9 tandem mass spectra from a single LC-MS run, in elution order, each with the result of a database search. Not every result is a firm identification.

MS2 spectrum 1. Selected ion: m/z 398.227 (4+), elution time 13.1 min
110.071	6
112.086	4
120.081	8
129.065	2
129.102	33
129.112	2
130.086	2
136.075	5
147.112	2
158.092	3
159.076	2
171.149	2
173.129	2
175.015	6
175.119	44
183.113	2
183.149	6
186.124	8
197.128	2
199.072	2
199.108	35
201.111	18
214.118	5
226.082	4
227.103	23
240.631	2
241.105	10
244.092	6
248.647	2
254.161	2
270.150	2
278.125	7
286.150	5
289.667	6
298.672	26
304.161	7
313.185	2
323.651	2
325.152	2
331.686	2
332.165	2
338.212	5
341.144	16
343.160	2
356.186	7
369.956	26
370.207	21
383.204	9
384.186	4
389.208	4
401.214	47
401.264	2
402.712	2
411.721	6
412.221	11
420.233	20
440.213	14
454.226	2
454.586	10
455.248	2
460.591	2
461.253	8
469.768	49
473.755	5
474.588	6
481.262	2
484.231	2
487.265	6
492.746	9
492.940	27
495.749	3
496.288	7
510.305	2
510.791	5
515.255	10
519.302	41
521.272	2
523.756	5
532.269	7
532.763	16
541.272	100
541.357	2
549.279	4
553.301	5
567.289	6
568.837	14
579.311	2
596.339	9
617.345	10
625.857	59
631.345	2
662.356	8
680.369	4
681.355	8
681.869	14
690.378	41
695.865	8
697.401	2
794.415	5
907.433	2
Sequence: unassigned
Precursor neutral mass: 1588.879 Da

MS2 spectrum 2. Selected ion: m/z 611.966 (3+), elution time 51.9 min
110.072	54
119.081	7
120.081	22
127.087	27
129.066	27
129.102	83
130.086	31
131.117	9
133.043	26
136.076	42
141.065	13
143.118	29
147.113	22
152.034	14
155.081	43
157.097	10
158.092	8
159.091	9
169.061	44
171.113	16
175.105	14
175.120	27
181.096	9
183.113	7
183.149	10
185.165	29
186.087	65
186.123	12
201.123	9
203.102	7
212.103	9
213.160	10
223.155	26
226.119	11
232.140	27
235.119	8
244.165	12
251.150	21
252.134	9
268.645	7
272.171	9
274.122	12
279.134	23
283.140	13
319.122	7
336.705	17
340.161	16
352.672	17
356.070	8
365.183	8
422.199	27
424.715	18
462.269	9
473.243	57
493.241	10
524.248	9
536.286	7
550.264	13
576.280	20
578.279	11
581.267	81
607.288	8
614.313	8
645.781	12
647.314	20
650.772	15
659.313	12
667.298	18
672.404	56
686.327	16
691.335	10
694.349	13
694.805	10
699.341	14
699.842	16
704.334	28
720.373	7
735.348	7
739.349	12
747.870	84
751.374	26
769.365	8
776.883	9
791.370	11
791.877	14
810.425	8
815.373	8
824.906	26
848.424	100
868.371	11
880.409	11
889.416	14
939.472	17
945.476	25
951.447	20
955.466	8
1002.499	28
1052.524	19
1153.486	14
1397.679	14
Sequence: GQPGPP[Oxidation]GPQGPPGIGYEGR (moderate)
Precursor neutral mass: 1832.876 Da
Marked peaks:
175.120 → y1
232.140 → y2
181.096 → y3++
524.248 → y4
581.267 → y5
694.349 → y6
751.374 → y7
848.424 → y8
424.715 → y8++
945.476 → y9
473.243 → y9++
1002.499 → y10
614.313 → y12++
1397.679 → y14
699.341 → y14++
747.870 → y15++
824.906 → y17++
186.087 → b2
283.140 → b3
340.161 → b4
550.264 → b6
607.288 → b7
704.334 → b8
889.416 → b10
493.241 → y10-NH3++
169.061 → b2-NH3
686.327 → b8-H2O
815.373 → b9-NH3
158.092 → a2
127.087 → PG-CO internal
143.118 → GI-CO internal
155.081 → PG internal
171.113 → GI internal
226.119 → QP internal
252.134 → PGP internal
365.183 → PGPP[Oxidation] internal
136.076 → imm. Y
699.842 → y14++ isotope

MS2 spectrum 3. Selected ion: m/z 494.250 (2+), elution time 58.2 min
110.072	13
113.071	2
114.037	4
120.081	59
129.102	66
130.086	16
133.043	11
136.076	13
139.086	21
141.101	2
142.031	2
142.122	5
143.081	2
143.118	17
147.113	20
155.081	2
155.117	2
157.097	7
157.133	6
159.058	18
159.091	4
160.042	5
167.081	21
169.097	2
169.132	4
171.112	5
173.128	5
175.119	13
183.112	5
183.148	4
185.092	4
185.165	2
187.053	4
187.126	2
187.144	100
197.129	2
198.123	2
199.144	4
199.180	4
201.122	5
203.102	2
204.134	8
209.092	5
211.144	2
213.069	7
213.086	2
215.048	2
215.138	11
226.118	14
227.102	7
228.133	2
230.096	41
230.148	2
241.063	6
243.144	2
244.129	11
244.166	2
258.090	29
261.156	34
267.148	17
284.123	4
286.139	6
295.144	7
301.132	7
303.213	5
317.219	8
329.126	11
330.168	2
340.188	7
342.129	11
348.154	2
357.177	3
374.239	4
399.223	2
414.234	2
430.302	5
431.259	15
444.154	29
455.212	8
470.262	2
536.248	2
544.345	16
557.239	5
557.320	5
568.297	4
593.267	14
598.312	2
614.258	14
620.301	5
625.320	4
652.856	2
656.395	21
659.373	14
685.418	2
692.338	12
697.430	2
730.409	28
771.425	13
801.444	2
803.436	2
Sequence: [Delta:H(2)C(2)]-C[Carbamidomethyl]AADLGLNK (strong)
Explained intensity: 41% | Precursor neutral mass: 986.485 Da
Marked peaks:
147.113 → y1
261.156 → y2
374.239 → y3
431.259 → y4
544.345 → y5
659.373 → y6
730.409 → y7
801.444 → y8
187.053 → b1
258.090 → b2
329.126 → b3
444.154 → b4
557.239 → b5
614.258 → b6
129.102 → y1-H2O
130.086 → y1-NH3
243.144 → y2-H2O
244.129 → y2-NH3
414.234 → y4-NH3
159.058 → a1
230.096 → a2
301.132 → a3
286.139 → DLG internal
357.177 → ADLG internal
399.223 → DLGL internal
133.043 → imm. C(cam)

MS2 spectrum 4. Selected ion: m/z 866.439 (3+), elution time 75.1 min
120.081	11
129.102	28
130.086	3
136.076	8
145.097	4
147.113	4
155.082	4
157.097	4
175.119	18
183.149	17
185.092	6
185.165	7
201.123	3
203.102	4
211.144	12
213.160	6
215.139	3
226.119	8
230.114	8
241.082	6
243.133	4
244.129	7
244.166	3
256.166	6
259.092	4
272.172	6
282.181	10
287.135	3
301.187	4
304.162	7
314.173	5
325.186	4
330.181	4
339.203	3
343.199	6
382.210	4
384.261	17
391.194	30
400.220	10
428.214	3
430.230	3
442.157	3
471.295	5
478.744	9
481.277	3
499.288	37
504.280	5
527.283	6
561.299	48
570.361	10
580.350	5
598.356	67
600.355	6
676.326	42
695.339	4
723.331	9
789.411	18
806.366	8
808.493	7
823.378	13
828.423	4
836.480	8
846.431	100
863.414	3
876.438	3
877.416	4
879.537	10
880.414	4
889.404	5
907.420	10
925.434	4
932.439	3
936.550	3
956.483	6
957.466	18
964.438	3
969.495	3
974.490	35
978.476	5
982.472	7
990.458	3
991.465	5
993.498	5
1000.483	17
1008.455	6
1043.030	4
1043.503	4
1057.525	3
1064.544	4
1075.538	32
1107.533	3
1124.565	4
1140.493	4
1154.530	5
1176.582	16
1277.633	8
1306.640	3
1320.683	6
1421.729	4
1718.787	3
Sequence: VDKGVVPLAGTD[Dehydrated]GETTTQGLDGLSER (moderate); VDKGVVPLAGT[Dehydrated]DGETTTQGLDGLSER (very weak); VDKGVVPLAGTDGE[Dehydrated]TTTQGLDGLSER (very weak)
The fragments leave the site open.
Precursor neutral mass: 2596.295 Da
Marked peaks (best match):
175.119 → y1
304.162 → y2
391.194 → y3
504.280 → y4
561.299 → y5
676.326 → y6
789.411 → y7
846.431 → y8
974.490 → y9
1075.538 → y10
1176.582 → y11
1277.633 → y12
1718.787 → y17
1000.483 → y20++
343.199 → b3
400.220 → b4
499.288 → b5
598.356 → b6
808.493 → b8
879.537 → b9
936.550 → b10
1320.683 → b14
1421.729 → b15
876.438 → b18++
287.135 → y2-NH3
244.129 → y4-NH3++
828.423 → y8-H2O
956.483 → y9-H2O
957.466 → y9-NH3
478.744 → y9-H2O++
1057.525 → y10-H2O
325.186 → b3-H2O
382.210 → b4-H2O
481.277 → b5-H2O
580.350 → b6-H2O
339.203 → b7-H2O++
471.295 → a5
570.361 → a6
129.102 → GV-CO internal
157.097 → GV internal
183.149 → PL-CO internal
185.092 → TT-H2O internal
201.123 → LS internal
203.102 → TT internal
211.144 → PL internal
230.114 → TQ internal
256.166 → GVV internal
282.181 → PLA internal
384.261 → KGVV internal

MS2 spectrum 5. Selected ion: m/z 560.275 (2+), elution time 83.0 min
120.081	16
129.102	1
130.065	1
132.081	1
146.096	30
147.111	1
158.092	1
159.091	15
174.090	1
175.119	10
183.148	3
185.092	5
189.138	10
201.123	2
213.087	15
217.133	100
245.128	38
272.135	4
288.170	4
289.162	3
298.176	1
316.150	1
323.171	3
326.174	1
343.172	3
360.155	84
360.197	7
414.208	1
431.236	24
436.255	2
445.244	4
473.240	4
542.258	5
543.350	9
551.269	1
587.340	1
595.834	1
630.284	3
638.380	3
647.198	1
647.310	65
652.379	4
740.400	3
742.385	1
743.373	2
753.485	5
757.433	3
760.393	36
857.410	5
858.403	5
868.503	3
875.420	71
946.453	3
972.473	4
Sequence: [Delta:H(2)C(2)]-FADLSEAANR (strong)
Explained intensity: 83% | Precursor neutral mass: 1118.535 Da
Marked peaks:
175.119 → y1
289.162 → y2
360.197 → y3
431.236 → y4
647.310 → y6
760.393 → y7
875.420 → y8
946.453 → y9
174.090 → b1
245.128 → b2
360.155 → b3
473.240 → b4
158.092 → y1-NH3
272.135 → y2-NH3
343.172 → y3-NH3
414.208 → y4-NH3
630.284 → y6-NH3
742.385 → y7-H2O
743.373 → y7-NH3
857.410 → y8-H2O
542.258 → b5-H2O
146.096 → a1
217.133 → a2
445.244 → a4
551.269 → parent-H2O++
201.123 → LS internal
316.150 → DLS internal
120.081 → imm. F

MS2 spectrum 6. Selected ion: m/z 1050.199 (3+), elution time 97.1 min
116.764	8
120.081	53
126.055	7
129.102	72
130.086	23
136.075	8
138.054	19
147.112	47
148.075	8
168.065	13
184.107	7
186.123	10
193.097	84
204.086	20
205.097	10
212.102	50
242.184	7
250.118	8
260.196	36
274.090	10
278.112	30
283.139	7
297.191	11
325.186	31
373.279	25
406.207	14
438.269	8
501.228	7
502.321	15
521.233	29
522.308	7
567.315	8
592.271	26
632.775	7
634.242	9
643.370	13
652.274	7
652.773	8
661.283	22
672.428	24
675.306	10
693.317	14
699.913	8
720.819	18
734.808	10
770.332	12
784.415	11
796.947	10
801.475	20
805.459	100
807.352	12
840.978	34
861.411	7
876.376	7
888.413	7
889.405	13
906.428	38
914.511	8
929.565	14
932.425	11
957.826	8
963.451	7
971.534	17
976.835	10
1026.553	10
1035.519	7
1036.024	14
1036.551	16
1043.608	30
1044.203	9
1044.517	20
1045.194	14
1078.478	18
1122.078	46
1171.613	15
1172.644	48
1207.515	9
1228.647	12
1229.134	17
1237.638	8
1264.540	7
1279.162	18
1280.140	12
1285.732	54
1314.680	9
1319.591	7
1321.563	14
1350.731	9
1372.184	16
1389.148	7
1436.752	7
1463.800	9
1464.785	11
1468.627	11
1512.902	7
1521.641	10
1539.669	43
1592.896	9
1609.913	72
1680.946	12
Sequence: [Carbamidomethyl]-YGKDATNVGDEGGFAPNILENKEGLELLK (weak); YGK[Carbamidomethyl]DATNVGDEGGFAPNILENKEGLELLK (very weak)
The fragments leave the site open.
Precursor neutral mass: 3147.575 Da
Marked peaks (best match):
147.112 → y1
260.196 → y2
373.279 → y3
502.321 → y4
672.428 → y6
801.475 → y7
929.565 → y8
1043.608 → y9
522.308 → y9++
1172.644 → y10
1285.732 → y11
643.370 → y11++
699.913 → y12++
1609.913 → y14
805.459 → y14++
1680.946 → y15
840.978 → y15++
914.511 → y16++
971.534 → y18++
1122.078 → y21++
1171.613 → y22++
1279.162 → y24++
1314.680 → y25++
1372.184 → y26++
957.826 → y27+++
976.835 → y28+++
278.112 → b2
406.207 → b3
521.233 → b4
592.271 → b5
693.317 → b6
807.352 → b7
906.428 → b8
963.451 → b9
1078.478 → b10
1207.515 → b11
1264.540 → b12
632.775 → b12++
1321.563 → b13
661.283 → b13++
1468.627 → b14
1539.669 → b15
770.332 → b15++
932.425 → b18++
129.102 → y1-H2O
130.086 → y1-NH3
242.184 → y2-H2O
1592.896 → y14-NH3
796.947 → y14-NH3++
675.306 → b6-H2O
888.413 → b8-H2O
889.405 → b8-NH3
652.274 → b13-H2O++
652.773 → b13-NH3++
1521.641 → b15-H2O
193.097 → a1
250.118 → a2
1044.517 → parent-NH3+++
184.107 → PN-CO internal
186.123 → GK internal
205.097 → GF internal
212.102 → PN internal
283.139 → APN internal
325.186 → PNI internal
438.269 → PNIL internal
501.228 → ENKE internal
567.315 → PNILE internal
120.081 → imm. F
136.075 → imm. Y

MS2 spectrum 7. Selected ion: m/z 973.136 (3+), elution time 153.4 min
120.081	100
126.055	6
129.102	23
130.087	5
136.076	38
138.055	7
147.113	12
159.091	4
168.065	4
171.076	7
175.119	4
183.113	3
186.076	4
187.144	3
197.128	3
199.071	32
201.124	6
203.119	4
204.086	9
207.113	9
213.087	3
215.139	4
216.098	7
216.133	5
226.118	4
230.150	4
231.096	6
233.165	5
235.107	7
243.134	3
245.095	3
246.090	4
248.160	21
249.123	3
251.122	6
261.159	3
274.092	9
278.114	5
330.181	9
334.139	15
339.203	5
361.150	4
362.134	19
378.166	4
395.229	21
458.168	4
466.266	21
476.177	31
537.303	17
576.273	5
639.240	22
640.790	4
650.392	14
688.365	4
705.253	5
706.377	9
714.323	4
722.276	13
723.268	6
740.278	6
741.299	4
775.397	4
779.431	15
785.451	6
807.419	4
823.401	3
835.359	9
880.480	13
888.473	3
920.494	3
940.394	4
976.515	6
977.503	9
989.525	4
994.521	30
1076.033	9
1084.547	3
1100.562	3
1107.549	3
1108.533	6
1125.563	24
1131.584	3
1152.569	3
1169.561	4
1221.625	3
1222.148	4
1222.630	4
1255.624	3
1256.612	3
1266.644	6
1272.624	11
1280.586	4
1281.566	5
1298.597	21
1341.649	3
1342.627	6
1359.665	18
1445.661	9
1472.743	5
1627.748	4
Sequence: [Delta:H(2)C(2)]-DGYNYTLSKTEFLSFMNTELAAFTK (strong)
Explained intensity: 81% | Precursor neutral mass: 2916.386 Da
Marked peaks:
147.113 → y1
248.160 → y2
395.229 → y3
466.266 → y4
537.303 → y5
650.392 → y6
779.431 → y7
880.480 → y8
994.521 → y9
1125.563 → y10
1272.624 → y11
1359.665 → y12
1472.743 → y13
1221.625 → y21++
199.071 → b2
362.134 → b3
476.177 → b4
639.240 → b5
940.394 → b8
1169.561 → b10
1298.597 → b11
1445.661 → b12
823.401 → b14++
129.102 → y1-H2O
130.087 → y1-NH3
230.150 → y2-H2O
976.515 → y9-H2O
977.503 → y9-NH3
1107.549 → y10-H2O
1108.533 → y10-NH3
1341.649 → y12-H2O
1342.627 → y12-NH3
1131.584 → y20-NH3++
458.168 → b4-H2O
722.276 → b6-H2O
723.268 → b6-NH3
835.359 → b7-H2O
576.273 → b10-H2O++
1280.586 → b11-H2O
1281.566 → b11-NH3
640.790 → b11-H2O++
714.323 → b12-H2O++
1627.748 → b14-H2O
171.076 → a2
334.139 → a3
183.113 → LS-H2O internal
187.144 → TL-CO internal
197.128 → TL-H2O internal
201.124 → LS internal
207.113 → SF-CO internal
213.087 → TE-H2O internal
215.139 → TL internal
216.098 → NT internal
216.133 → SK internal
231.096 → TE internal
233.165 → FL-CO internal
235.107 → SF internal
243.134 → EL internal
246.090 → MN internal
249.123 → FT internal
261.159 → FL internal
278.114 → YN internal
378.166 → TEF internal
120.081 → imm. F
136.076 → imm. Y

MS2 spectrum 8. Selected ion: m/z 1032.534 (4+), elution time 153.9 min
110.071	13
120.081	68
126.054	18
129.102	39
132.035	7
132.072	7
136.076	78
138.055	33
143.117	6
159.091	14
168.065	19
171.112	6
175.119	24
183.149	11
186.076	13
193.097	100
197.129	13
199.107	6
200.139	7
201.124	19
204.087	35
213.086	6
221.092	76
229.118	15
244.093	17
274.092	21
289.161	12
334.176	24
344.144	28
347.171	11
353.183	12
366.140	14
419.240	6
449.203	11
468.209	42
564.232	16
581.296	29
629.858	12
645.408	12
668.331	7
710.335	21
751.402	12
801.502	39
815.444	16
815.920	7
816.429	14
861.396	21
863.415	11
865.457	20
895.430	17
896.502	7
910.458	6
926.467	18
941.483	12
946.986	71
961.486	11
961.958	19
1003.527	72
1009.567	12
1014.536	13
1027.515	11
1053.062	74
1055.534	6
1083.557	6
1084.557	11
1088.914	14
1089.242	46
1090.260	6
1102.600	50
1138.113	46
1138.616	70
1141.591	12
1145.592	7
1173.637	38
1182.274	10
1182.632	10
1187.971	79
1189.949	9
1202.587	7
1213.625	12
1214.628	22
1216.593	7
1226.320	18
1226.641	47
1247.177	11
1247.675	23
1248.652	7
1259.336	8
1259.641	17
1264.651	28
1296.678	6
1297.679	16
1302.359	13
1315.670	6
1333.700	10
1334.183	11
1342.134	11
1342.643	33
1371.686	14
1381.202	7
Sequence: GYLDDPTVPRGSTTATFAAVVLYVENERWDGVPFILR picked at isotope +2 (very strong)
Chemical formula: C189H286N48O56 | Explained intensity: 63% | Precursor neutral mass: 4126.107 Da (M+2 peak)
Marked peaks:
175.119 → y1
645.408 → y5
801.502 → y7
1102.600 → y9
629.858 → y10++
751.402 → y12++
815.920 → y13++
865.457 → y14++
946.986 → y15++
1003.527 → y16++
1053.062 → y17++
1138.113 → y19++
1173.637 → y20++
1247.177 → y21++
1297.679 → y22++
1088.914 → y29+++
1187.971 → y32+++
1226.320 → y33+++
1264.651 → y34+++
1302.359 → y35+++
221.092 → b2
334.176 → b3
449.203 → b4
564.232 → b5
861.396 → b8
1342.643 → b13-NH3
193.097 → a2
143.117 → AV-CO internal
171.112 → AV internal
197.129 → VP internal
199.107 → PT internal
201.124 → TV internal
213.086 → DP internal
229.118 → LD internal
244.093 → EN internal
344.144 → LDD internal
120.081 → imm. F
136.076 → imm. Y
159.091 → imm. W
816.429 → y13++ isotope
1089.242 → y29+++ isotope
1138.616 → y19++ isotope
1247.675 → y21++ isotope

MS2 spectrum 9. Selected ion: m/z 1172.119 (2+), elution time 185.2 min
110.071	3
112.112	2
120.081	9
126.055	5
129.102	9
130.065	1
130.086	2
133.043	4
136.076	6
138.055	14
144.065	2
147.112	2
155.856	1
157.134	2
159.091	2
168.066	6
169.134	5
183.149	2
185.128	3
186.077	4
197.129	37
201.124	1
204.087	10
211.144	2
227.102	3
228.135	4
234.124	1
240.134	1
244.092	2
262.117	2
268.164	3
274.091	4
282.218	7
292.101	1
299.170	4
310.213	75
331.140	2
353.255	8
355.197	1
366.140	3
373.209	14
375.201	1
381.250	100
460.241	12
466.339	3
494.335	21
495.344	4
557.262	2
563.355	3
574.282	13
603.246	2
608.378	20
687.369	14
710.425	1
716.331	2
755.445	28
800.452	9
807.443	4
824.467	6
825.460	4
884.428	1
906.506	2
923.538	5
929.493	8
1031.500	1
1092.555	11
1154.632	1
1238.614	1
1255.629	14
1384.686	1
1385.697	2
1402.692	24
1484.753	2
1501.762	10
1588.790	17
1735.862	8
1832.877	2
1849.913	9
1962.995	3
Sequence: [Delta:H(2)C(2)]-LGLALNFSVFYYEILNSPEK (strong)
Explained intensity: 84% | Precursor neutral mass: 2342.223 Da
Marked peaks:
147.112 → y1
373.209 → y3
460.241 → y4
574.282 → y5
687.369 → y6
800.452 → y7
929.493 → y8
1092.555 → y9
1255.629 → y10
1402.692 → y11
1501.762 → y12
1588.790 → y13
1735.862 → y14
1849.913 → y15
1962.995 → y16
197.129 → b2
310.213 → b3
381.250 → b4
494.335 → b5
608.378 → b6
755.445 → b7
129.102 → y1-H2O
130.086 → y1-NH3
355.197 → y3-H2O
557.262 → y5-NH3
1384.686 → y11-H2O
1832.877 → y15-NH3
824.467 → b8-H2O
923.538 → b9-H2O
112.112 → a1
169.134 → a2
282.218 → a3
353.255 → a4
466.339 → a5
157.134 → LA-CO internal
185.128 → LA internal
227.102 → PE internal
228.135 → LN internal
234.124 → NF-CO internal
262.117 → NF internal
299.170 → ALN internal
375.201 → LNF internal
603.246 → FYYE internal
120.081 → imm. F
136.076 → imm. Y

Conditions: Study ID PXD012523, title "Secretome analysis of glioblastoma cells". The sample originates from Homo sapiens. Sample conditions: strain: LN308 glioblastoma cell line; material: conditioned medium (secretome); medium: serum-free DMEM; extract: ethanol-precipitated proteins, tryptic digest. Proteins were subjected to digestion with trypsin. Tandem mass spectra were obtained on Q Exactive by means of HCD fragmentation.